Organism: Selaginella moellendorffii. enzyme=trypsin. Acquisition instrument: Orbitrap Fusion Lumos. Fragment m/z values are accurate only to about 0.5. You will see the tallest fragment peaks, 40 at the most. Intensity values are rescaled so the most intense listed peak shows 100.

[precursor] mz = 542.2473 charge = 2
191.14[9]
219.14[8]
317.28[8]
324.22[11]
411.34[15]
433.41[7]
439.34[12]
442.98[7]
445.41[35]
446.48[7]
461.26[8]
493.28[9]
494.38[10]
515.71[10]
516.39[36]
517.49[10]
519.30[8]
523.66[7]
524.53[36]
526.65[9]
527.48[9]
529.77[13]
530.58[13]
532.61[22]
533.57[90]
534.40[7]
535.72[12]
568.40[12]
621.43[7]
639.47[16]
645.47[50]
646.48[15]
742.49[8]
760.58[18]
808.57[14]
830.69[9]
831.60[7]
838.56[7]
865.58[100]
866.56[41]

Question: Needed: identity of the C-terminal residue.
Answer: R = arginine.

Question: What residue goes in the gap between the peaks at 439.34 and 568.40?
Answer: The gap amounts to 129.06; the matching residue is glutamate (E) at residue mass 129.04.

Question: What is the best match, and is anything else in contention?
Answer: SMGYEAGAAAR
Probability correct: 0.99

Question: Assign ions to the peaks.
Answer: 317.28 is y_3, 445.41 is y_5, 516.39 is y_6, 645.47 is y_7, 808.57 is y_8, 865.58 is y_9, 433.41 is y_9++, 219.14 is b_2, 439.34 is b_4, 568.40 is b_5, 639.47 is b_6, 838.56 is b_9, 621.43 is b_6-H2O, 191.14 is a_2, 411.34 is a_4, 533.57 is prec-H2O++, 446.48 is y_5 M+1, 517.49 is y_6 M+1, 646.48 is y_7 M+1, 866.56 is y_9 M+1

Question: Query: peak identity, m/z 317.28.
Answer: That peak, m/z 317.28, is y_3: the last 3 residues (AAR), charge 1+.

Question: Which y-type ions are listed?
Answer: y3, y5, y6, y7, y8 and y9.

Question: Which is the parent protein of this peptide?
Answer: TauD/TfdA-like domain-containing protein (SELMODRAFT_449058, D8TCA6), residues 86 to 96; the same sequence is also encoded elsewhere (other genes: 1).